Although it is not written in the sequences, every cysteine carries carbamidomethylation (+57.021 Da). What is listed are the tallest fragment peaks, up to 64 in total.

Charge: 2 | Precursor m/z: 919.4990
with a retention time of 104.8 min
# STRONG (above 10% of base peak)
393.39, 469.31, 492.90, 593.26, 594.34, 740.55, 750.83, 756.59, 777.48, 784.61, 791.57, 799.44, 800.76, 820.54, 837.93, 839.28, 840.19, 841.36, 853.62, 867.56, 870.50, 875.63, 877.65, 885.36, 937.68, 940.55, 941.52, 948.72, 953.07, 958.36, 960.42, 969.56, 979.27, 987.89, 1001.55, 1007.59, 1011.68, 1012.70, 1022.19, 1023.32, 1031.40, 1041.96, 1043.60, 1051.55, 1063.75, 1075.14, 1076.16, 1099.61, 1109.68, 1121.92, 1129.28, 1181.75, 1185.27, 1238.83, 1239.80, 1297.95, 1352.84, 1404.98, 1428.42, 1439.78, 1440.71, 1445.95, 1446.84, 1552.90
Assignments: 393.39 (y3+), 740.55 (y6+), 853.62 (y7+), 940.55 (y8+), 941.52 (y8+ M+1), 1011.68 (y9+), 1012.70 (y9+ M+1), 1181.75 (y11+), 1238.83 (y12+), 1239.80 (y12+ M+1), 1352.84 (y13+), 1439.78 (y14+), 1440.71 (y14+ M+1), 1445.95 (b14+), 1446.84 (b14+ M+1), 1552.90 (y15+)
Best match: VWISNGGLASIFTVFAR - 0.99
Precursor error: -2.8 ppm | Intensity explained: 32% | Bonds covered: 10 of 16 | Measured neutral mass: 1836.983 Da | Order not shown by the fragments: V1-W2, G7-L8, F12-V14, F15-R17

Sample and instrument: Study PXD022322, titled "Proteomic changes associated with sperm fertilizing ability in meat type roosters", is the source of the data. Species of origin: Gallus gallus. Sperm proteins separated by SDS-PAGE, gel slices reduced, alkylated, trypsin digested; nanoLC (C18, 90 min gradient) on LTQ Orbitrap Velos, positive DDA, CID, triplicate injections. Conditions of this sample: material: spermatozoa. The sample was digested using trypsin. Acquisition was done on LTQ Orbitrap Velos. Low-resolution MS/MS; allow 0.5 m/z on fragment masses.